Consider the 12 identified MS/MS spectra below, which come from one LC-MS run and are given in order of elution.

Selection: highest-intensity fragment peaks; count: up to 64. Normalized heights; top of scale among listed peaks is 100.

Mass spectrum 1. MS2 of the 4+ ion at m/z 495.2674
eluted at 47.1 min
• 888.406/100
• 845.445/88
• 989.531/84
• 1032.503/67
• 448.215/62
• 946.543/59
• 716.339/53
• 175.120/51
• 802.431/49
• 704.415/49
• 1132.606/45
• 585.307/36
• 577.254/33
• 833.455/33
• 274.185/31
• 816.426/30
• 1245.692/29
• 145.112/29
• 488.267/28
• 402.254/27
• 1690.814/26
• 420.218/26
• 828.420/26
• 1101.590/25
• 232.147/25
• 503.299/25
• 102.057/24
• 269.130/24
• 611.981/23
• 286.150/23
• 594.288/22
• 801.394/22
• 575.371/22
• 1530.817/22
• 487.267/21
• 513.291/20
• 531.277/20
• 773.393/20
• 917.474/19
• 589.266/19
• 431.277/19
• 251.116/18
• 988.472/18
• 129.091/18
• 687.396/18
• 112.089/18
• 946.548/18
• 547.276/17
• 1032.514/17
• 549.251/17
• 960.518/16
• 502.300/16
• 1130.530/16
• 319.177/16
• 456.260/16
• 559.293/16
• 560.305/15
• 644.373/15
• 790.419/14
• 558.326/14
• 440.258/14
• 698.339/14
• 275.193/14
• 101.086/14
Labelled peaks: y1+ = 175.12; y3+ = 575.37; y4+ = 704.42; y5+ = 833.46; y6+ = 946.54; y8+ = 1132.61; y9+ = 1245.69; y11+ = 1530.82; b2+ = 319.18; b3+ = 448.22; b4+ = 577.25; b7+ = 917.47; b8+ = 1032.50; b12+++ = 559.29; y2-NH3+ = 286.15; y4-NH3+ = 687.40; y5-NH3+ = 816.43; b5-NH3+ = 716.34; b6-H2O+ = 828.42; a3+ = 420.22; internal LEEK(+144.10) = 644.37
Candidates, best first:
- (+144.10)-SSEERLADLEEK(+144.10)QR	firm, 99%
Mass error: +1.7 ppm
Source protein: Uncharacterized protein (DN052_06940, A0A2W1K8J8)
Observed mass: 1977.040 Da

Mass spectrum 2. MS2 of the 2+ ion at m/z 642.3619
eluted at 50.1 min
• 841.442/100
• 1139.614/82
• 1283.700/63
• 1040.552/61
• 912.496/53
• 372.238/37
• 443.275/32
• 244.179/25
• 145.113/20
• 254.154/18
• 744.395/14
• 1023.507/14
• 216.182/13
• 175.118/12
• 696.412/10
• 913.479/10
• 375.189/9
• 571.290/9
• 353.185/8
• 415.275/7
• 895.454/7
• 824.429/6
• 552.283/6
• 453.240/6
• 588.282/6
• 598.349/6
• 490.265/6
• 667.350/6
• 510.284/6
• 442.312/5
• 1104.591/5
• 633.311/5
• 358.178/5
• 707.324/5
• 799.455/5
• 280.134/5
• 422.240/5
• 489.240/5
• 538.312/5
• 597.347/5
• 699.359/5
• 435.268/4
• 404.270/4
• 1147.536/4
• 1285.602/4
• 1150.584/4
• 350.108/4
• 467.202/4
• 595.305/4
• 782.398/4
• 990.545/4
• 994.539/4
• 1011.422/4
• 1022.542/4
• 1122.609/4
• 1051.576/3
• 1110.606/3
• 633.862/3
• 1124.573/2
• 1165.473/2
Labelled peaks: y1+ = 175.12; y4+ = 489.24; y7+ = 744.40; y8+ = 841.44; y9+ = 912.50; y10+ = 1040.55; b1+ = 244.18; b2+ = 372.24; b3+ = 443.28; b5+ = 597.35; b6+ = 696.41; y3-NH3+ = 358.18; y5-NH3+ = 571.29; y8-NH3+ = 824.43; y9-NH3+ = 895.45; y10-H2O+ = 1022.54; y10-NH3+ = 1023.51; a1+ = 216.18; a3+ = 415.28; precursor-NH3++ = 633.86
Candidates, best first:
- (+144.10)-VQAPGVVNAER	firm, 99%
Mass error: -1.8 ppm
Observed mass: 1282.709 Da

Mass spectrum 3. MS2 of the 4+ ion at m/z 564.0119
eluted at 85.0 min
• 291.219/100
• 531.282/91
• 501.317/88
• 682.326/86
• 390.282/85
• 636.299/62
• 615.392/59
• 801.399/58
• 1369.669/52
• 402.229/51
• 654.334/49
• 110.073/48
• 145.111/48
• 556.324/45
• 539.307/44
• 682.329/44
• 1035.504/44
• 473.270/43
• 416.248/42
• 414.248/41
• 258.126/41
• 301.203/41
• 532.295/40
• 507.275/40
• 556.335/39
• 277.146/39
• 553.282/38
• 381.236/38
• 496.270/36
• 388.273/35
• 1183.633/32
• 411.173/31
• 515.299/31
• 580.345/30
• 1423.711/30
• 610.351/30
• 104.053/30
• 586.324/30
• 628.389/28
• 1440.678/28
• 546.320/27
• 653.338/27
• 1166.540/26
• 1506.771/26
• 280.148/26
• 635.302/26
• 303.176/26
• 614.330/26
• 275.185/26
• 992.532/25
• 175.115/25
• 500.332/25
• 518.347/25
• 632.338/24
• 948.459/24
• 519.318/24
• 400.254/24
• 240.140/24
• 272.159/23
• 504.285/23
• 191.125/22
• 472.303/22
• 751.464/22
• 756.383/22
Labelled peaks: y4+ = 556.34; y12+ = 1440.68; b2+ = 381.24; b2++ = 191.13; b3+ = 496.27; b4+ = 553.28; b4++ = 277.15; b5+ = 682.33; y4-NH3+ = 539.31; y5-H2O+ = 653.34; y5-NH3+ = 654.33; y6-NH3+ = 801.40; y7-NH3+ = 948.46; y8-NH3+ = 1035.50; y9-NH3+ = 1166.54; imm. M = 104.05; imm. H = 110.07; intact tag = 145.11
Candidates, best first:
- (+144.10)-VHDGEMAGEMSFFDRQPR	good, 90%
Mass error: -1.8 ppm
Observed mass: 2252.018 Da

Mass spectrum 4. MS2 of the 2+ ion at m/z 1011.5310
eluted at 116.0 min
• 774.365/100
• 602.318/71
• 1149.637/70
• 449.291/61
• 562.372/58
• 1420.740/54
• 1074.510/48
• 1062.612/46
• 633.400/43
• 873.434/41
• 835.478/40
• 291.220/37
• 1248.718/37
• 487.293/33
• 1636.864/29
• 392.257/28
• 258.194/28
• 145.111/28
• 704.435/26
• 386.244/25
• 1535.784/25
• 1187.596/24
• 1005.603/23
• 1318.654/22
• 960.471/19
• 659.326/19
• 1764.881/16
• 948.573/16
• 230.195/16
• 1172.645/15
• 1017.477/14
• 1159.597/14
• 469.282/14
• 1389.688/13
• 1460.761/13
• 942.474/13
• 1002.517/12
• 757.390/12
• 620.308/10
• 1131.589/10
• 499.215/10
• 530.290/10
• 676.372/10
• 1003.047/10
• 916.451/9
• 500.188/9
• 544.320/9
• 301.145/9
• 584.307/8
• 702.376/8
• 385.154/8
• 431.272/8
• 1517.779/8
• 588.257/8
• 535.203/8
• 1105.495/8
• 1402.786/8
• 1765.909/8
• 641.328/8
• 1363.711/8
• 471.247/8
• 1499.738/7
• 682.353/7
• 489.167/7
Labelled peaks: y1+ = 291.22; y2+ = 392.26; y3+ = 449.29; y4+ = 562.37; y5+ = 633.40; y6+ = 704.44; y7+ = 835.48; y8+ = 948.57; y9+ = 1005.60; y10+ = 1062.61; y11+ = 1149.64; y12+ = 1248.72; y13+ = 1363.71; y14+ = 1420.74; y15+ = 1535.78; y16+ = 1636.86; y17+ = 1764.88; b1+ = 258.19; b3+ = 487.29; b4+ = 602.32; b6+ = 774.37; b7+ = 873.43; b8+ = 960.47; b9+ = 1017.48; b10+ = 1074.51; b11+ = 1187.60; b12+ = 1318.65; b13+ = 1389.69; y3-H2O+ = 431.27; y14-NH3++ = 702.38; y15-H2O+ = 1517.78; b3-H2O+ = 469.28; b4-H2O+ = 584.31; b5-H2O+ = 641.33; b8-H2O+ = 942.47; a1+ = 230.20; a11+ = 1159.60; precursor-NH3++ = 1003.05
Candidates, best first:
- (+144.10)-LQTDGDVSGGIMAALGTK(+144.10)	firm, 99%
Mass error: -11.5 ppm
Source protein: Fructose-1,6-bisphosphatase (glpX, A0A2W1K1G0)
Observed mass: 2021.047 Da

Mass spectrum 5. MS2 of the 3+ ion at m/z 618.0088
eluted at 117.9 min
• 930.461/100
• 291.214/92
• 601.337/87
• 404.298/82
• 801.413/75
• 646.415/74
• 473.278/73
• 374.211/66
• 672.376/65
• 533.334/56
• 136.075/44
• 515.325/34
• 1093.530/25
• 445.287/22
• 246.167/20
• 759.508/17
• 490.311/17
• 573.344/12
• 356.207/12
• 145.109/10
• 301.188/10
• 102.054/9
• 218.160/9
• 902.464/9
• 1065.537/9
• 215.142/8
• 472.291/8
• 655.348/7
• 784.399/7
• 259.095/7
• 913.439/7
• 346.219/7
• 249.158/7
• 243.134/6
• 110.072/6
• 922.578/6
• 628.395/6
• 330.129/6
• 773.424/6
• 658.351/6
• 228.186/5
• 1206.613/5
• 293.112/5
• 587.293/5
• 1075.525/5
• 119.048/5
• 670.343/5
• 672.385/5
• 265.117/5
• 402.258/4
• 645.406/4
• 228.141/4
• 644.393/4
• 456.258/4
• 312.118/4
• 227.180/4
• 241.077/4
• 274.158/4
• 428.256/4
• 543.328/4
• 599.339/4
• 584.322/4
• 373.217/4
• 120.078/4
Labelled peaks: y1+ = 291.21; y2+ = 404.30; y3+ = 533.33; y4+ = 646.42; y5+ = 759.51; y6+ = 922.58; b2+ = 374.21; b3+ = 473.28; b4+ = 601.34; b5+ = 672.38; b6+ = 801.41; b7+ = 930.46; b8+ = 1093.53; b9+ = 1206.61; y3-H2O+ = 515.33; b2-H2O+ = 356.21; b3-NH3+ = 456.26; b4-NH3+ = 584.32; b5-NH3+ = 655.35; b6-NH3+ = 784.40; b7-NH3+ = 913.44; b8-H2O+ = 1075.53; a1+ = 218.16; a2+ = 346.22; a3+ = 445.29; a4+ = 573.34; a6+ = 773.42; a7+ = 902.46; internal LE = 243.13; internal EY-CO = 265.12; internal EY = 293.11; internal AEE-H2O = 312.12; internal AEE = 330.13; imm. E = 102.05; imm. Y = 136.08; intact tag = 145.11
Candidates, best first:
- (+144.10)-TQVQAEEYILELK(+144.10)	firm, 99%
Mass error: -10.1 ppm
Observed mass: 1851.005 Da

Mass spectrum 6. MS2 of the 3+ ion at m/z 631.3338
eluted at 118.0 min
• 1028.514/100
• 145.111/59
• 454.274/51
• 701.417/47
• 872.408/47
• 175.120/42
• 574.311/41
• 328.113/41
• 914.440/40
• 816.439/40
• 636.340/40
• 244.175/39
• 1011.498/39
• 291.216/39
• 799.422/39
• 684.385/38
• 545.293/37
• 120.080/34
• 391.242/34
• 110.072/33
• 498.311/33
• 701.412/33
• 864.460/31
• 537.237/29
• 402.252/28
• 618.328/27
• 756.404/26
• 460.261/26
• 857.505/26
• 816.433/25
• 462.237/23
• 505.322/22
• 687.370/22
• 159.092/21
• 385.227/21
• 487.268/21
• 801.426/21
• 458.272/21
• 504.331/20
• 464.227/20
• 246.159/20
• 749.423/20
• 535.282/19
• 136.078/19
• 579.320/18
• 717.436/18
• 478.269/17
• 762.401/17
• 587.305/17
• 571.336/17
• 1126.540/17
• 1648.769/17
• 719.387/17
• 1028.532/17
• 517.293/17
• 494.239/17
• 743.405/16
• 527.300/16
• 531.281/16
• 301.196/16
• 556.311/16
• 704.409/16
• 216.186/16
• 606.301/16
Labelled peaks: y1+ = 175.12; y3+ = 402.25; y5+ = 701.42; y6+ = 816.44; y8+ = 1028.53; y14+ = 1648.77; b1+ = 244.18; b2+ = 391.24; b3+ = 478.27; b4+ = 579.32; b5+ = 636.34; b6+ = 749.42; b7+ = 864.46; y3-NH3+ = 385.23; y4-NH3+ = 498.31; y5-NH3+ = 684.39; y6-NH3+ = 799.42; y7-NH3+ = 914.44; y8-NH3+ = 1011.50; b3-H2O+ = 460.26; b5-H2O+ = 618.33; internal DPD = 328.11; internal WIAR = 527.30; imm. F = 120.08; imm. W = 159.09
Candidates, best first:
- (+144.10)-VFSTGIDPDDWIARR	firm, 99%
Mass error: +4.5 ppm
Source protein: YbhB/YbcL family Raf kinase inhibitor-like protein (DN052_12595, A0A2W1KCW1)
Observed mass: 1890.980 Da

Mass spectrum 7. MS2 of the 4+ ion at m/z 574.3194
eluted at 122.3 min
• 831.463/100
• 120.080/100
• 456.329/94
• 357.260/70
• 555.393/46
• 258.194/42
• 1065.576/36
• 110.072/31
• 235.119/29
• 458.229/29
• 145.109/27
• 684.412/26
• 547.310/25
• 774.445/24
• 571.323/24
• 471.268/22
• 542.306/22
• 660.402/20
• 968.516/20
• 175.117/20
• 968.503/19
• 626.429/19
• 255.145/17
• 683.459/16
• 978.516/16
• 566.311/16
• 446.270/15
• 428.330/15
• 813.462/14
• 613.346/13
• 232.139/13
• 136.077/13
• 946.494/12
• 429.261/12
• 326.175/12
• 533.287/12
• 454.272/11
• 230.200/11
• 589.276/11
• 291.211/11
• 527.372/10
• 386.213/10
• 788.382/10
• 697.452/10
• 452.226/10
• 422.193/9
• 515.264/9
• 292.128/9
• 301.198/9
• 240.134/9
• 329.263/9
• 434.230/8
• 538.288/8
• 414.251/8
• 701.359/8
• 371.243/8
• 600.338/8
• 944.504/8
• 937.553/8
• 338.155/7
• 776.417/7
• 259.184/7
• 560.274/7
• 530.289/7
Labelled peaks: y1+ = 175.12; y2+ = 232.14; y4+ = 446.27; y5+ = 547.31; y6+ = 660.40; y7+ = 774.45; y8+ = 831.46; y9+ = 968.52; y10+ = 1065.58; y10++ = 533.29; b1+ = 258.19; b2+ = 357.26; b3+ = 456.33; b4+ = 555.39; b5+ = 626.43; b6+ = 683.46; y5-NH3+ = 530.29; y8-H2O+ = 813.46; a1+ = 230.20; a2+ = 329.26; a3+ = 428.33; internal PH = 235.12; imm. H = 110.07; imm. F = 120.08; intact tag = 145.11
Candidates, best first:
- (+144.10)-IVVVAGFQGVDPHGNITTLGR	firm, 99%
Mass error: -7.8 ppm
Observed mass: 2293.248 Da

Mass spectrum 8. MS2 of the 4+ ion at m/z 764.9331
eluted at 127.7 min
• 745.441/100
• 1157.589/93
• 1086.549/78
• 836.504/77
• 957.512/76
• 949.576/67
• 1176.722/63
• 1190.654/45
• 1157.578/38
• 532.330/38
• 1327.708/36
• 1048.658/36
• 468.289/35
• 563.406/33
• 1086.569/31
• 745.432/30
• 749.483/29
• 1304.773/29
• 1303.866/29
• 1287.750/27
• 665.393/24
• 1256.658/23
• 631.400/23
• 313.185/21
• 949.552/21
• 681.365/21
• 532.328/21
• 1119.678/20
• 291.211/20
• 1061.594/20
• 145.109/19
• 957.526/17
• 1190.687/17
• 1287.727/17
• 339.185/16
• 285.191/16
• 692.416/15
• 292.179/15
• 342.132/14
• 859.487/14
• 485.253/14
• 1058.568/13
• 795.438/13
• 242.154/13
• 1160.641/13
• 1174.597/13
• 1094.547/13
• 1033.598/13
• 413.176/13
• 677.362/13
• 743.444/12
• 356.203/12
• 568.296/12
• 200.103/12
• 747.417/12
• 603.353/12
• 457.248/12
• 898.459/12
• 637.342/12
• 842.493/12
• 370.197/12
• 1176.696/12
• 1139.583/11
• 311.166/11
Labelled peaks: y1+ = 291.21; y2+ = 563.41; y4+ = 749.48; y5+ = 836.50; y6+ = 949.58; y7+ = 1048.66; y8+ = 1119.68; y9+ = 1176.72; y10+ = 1304.77; b2+ = 532.33; b3+ = 631.40; b4+ = 745.44; b5+ = 842.49; b6+ = 957.53; b7+ = 1086.57; b8+ = 1157.59; b9+ = 1256.66; b10+ = 1327.71; y10-NH3+ = 1287.75; b8-H2O+ = 1139.58; a7+ = 1058.57; internal GAA = 200.10; internal AIQ = 313.19; intact tag = 145.11
Candidates, best first:
- (+144.10)-K(+144.10)DVNPDEAVAIGAAIQGAVLSGEK(+144.10)K(+144.10)	firm, 99%
Mass error: -10.8 ppm
Source protein: Chaperone protein DnaK (dnaK, B5ENA3)
Observed mass: 3055.703 Da

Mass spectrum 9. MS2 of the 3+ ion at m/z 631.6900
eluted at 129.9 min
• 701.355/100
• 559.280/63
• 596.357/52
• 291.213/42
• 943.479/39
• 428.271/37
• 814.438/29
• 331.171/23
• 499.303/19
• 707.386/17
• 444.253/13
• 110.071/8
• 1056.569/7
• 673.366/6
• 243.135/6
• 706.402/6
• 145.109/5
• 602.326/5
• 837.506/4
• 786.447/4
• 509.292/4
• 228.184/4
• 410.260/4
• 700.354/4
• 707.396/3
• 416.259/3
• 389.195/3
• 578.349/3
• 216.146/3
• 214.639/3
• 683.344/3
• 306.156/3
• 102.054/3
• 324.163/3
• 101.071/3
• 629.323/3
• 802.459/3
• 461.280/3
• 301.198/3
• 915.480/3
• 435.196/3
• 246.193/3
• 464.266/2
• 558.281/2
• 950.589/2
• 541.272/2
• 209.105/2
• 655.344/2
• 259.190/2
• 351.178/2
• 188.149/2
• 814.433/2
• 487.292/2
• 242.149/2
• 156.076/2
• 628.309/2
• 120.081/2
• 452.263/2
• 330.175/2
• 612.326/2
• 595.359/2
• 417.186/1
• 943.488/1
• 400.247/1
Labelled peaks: y1+ = 291.21; y2+ = 428.27; y2++ = 214.64; y3+ = 499.30; y4+ = 596.36; y6+ = 837.51; y7+ = 950.59; b1+ = 216.15; b2+ = 331.17; b3+ = 444.25; b4+ = 559.28; b6+ = 701.36; b7+ = 814.44; b8+ = 943.49; b9+ = 1056.57; y2-H2O+ = 410.26; y4-H2O+ = 578.35; y5-NH3+ = 707.40; b4-H2O+ = 541.27; b6-H2O+ = 683.34; a1+ = 188.15; a3+ = 416.26; a7+ = 786.45; a8+ = 915.48; internal LQ = 242.15; internal LE = 243.14; internal PAH = 306.16; imm. Q = 101.07; imm. E = 102.05; imm. H = 110.07; intact tag = 145.11
Candidates, best first:
- (+144.10)-ADLDAALELLQPAHK(+144.10)	firm, 99%
Mass error: -6.8 ppm
Source protein: 5-methyltetrahydropteroyltriglutamate--homocysteine methyltransferase (metE, B5ELU7)
Observed mass: 1892.048 Da

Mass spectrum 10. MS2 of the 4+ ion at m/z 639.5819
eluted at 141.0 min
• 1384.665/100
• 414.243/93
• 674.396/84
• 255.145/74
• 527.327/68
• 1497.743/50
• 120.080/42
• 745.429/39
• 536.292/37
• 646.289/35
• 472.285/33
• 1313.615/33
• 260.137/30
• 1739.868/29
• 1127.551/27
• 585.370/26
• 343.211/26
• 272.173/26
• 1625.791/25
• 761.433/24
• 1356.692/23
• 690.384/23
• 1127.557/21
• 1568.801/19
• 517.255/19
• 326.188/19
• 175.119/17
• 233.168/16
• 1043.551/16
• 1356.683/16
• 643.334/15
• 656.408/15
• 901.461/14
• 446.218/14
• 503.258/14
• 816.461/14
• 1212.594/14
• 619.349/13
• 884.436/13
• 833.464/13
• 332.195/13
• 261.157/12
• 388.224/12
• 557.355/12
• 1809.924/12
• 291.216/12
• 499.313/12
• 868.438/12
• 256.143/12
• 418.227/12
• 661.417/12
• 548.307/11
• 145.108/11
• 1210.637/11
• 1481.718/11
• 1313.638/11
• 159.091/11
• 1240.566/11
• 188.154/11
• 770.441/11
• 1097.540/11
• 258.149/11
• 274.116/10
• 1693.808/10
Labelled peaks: y1+ = 175.12; y2+ = 272.17; y3+ = 343.21; y4+ = 414.24; y5+ = 527.33; y6+ = 674.40; y7+ = 745.43; y8+ = 816.46; b1+ = 260.14; b2+ = 446.22; b3+ = 517.26; b4+ = 646.29; b6+ = 901.46; b8+ = 1127.56; b9+ = 1313.64; b10+ = 1384.67; b11+ = 1497.74; b12+ = 1568.80; b13+ = 1625.79; b14+ = 1739.87; y2-NH3+ = 255.15; y3-NH3+ = 326.19; b6-NH3+ = 884.44; a2+ = 418.23; a10+ = 1356.68; internal FI = 261.16; internal AFI = 332.20; imm. F = 120.08; imm. W = 159.09; intact tag = 145.11
Candidates, best first:
- (+144.10)-DWAEVRPEWALAGNAAFIAAPR	firm, 99%
Mass error: -8.5 ppm
Source protein: Probable inorganic carbon transporter subunit DabA (dabA, B5ERS0)
Observed mass: 2554.298 Da

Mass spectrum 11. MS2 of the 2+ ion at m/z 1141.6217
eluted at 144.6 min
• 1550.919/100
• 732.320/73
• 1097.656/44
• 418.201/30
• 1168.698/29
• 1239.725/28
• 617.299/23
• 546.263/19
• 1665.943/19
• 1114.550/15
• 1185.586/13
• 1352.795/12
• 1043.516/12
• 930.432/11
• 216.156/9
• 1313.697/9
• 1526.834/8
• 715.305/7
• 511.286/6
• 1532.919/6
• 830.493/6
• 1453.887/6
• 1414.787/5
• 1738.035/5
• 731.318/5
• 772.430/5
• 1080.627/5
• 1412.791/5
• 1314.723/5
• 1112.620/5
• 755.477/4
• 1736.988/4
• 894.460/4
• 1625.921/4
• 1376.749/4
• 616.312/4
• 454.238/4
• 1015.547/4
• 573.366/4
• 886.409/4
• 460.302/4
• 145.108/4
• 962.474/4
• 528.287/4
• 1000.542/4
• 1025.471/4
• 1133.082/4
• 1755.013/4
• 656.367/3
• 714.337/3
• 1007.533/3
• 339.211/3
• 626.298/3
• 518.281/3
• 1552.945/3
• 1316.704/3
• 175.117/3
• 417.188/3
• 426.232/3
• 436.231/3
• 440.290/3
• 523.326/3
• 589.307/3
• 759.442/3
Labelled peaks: y1+ = 175.12; y5+ = 573.37; y8+ = 830.49; y11+ = 1097.66; y12+ = 1168.70; y13+ = 1239.73; y14+ = 1352.80; y15+ = 1453.89; y16+ = 1550.92; y17+ = 1665.94; y18+ = 1736.99; b3+ = 418.20; b4+ = 546.26; b5+ = 617.30; b6+ = 732.32; b8+ = 930.43; b9+ = 1043.52; b10+ = 1114.55; b11+ = 1185.59; y11-NH3+ = 1080.63; y16-H2O+ = 1532.92; b6-NH3+ = 715.31; a5+ = 589.31; internal PGLAS = 426.23; intact tag = 145.11
Candidates, best first:
- (+144.10)-ASDQADPTLAAPGLASVILATR	firm, 99%
Mass error: -4.9 ppm
Source protein: Uncharacterized protein (DN052_10550, A0A2W1K2R4)
Observed mass: 2281.229 Da

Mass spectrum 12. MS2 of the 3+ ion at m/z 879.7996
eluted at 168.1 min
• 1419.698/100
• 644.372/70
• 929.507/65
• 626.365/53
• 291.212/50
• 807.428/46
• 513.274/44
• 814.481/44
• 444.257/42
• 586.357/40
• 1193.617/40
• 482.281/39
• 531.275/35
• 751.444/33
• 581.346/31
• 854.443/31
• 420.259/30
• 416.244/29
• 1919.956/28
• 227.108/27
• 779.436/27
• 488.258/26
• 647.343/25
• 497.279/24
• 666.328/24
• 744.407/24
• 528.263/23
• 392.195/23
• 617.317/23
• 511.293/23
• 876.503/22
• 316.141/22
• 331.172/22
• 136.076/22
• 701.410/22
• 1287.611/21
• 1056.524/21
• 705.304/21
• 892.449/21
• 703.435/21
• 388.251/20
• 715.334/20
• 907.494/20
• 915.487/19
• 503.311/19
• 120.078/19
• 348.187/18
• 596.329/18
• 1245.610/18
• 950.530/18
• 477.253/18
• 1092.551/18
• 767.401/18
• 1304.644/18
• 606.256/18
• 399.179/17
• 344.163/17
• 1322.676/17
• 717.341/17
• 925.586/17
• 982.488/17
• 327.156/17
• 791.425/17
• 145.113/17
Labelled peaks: y5+ = 586.36; y7+ = 814.48; y8+ = 929.51; y9+ = 1092.55; y10+ = 1193.62; y11+ = 1322.68; y12+ = 1419.70; b2+ = 331.17; b3+ = 444.26; b5+ = 644.37; b6+ = 807.43; y11-H2O+ = 1304.64; b4-H2O+ = 513.27; b5-H2O+ = 626.37; a6+ = 779.44; imm. Y = 136.08
Candidates, best first:
- (+144.10)-ADLSLYAVAGLPETYDLDVQALR	firm, 99%
Mass error: -1.9 ppm
Source protein: Co-chaperone protein HscB homolog (hscB, A0A2W1KIJ2)
Observed mass: 2636.377 Da

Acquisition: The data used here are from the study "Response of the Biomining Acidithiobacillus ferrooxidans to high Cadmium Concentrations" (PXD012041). Organism: Acidithiobacillus ferrooxidans ATCC 53993. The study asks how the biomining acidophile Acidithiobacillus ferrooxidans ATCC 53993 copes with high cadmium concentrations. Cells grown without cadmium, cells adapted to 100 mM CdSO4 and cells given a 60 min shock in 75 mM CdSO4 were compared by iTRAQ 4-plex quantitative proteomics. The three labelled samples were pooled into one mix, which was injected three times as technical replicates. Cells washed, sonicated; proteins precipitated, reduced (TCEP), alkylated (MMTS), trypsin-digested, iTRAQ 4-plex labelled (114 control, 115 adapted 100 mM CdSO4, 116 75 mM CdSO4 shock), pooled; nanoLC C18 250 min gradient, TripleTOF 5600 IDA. Recorded for this sample: strain: ATCC 53993; material: cells; itraq mix: control (114), adapted to 100 mM CdSO4 (115), 60 min shock in 75 mM CdSO4 (116). Enzyme used for proteolysis: trypsin. MS used: TripleTOF 5600.